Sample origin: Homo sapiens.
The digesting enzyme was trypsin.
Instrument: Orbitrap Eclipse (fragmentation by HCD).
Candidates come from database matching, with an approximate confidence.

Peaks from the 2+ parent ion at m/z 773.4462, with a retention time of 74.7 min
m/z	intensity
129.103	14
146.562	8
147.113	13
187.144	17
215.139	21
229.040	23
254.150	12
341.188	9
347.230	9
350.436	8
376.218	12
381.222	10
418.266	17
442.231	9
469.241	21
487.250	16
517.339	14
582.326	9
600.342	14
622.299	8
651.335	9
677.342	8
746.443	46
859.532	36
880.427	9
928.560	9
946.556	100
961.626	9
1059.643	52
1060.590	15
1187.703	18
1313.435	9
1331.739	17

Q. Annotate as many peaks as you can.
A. 129.103 y1-H2O+, 147.113 y1+, 187.144 a2+, 215.139 b2+, 254.150 b3-H2O+, 341.188 b4-H2O+, 347.230 y3+, 418.266 y4+, 469.241 b5-H2O+, 487.250 b5+, 517.339 y5+, 582.326 b6-H2O+, 600.342 b6+, 746.443 y7+, 859.532 y8+, 928.560 y9-H2O+, 946.556 y9+, 1059.643 y10+, 1187.703 y11+, 1331.739 y13+

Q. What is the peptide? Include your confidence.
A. LTGSQLSITQVASIK (firm)

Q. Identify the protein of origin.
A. Ras GTPase-activating protein nGAP (RASAL2, Q9UJF2), residues 733 to 747.

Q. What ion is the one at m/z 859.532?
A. For m/z 859.532, the assignment is y8+: the last 8 residues (ITQVASIK), charge 1+.